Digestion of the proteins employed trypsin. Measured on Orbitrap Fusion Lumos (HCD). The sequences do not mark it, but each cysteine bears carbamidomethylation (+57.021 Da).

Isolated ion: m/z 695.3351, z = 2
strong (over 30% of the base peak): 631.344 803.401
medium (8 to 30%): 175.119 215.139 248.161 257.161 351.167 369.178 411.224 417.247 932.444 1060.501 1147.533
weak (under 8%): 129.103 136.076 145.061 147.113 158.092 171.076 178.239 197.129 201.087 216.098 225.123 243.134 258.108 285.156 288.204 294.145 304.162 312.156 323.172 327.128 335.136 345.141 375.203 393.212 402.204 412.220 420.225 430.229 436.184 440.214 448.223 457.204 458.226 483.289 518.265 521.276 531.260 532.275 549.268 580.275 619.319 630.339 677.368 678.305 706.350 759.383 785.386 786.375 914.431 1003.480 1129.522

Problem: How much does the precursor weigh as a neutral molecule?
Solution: 1388.656 Da, i.e. (m/z − 1.00728) × 2.

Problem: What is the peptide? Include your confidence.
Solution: ELSGAEPSTTNQR
ID confidence: 99%

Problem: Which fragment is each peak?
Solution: 145.061 is internal SG, 158.092 is y1-NH3, 175.119 is y1, 201.087 is internal AE, 215.139 is a2, 216.098 is internal TN, 225.123 is b2-H2O, 243.134 is b2, 258.108 is internal GAE, 312.156 is b3-H2O, 345.141 is internal SGAE, 369.178 is b4-H2O, 402.204 is y7^2, 430.229 is a5, 440.214 is b5-H2O, 458.226 is b5, 518.265 is y4, 619.319 is y5, 706.350 is y6, 785.386 is y7-H2O, 786.375 is y7-NH3, 803.401 is y7, 914.431 is y8-H2O, 932.444 is y8, 1003.480 is y9, 1060.501 is y10, 1129.522 is y11-H2O, 1147.533 is y11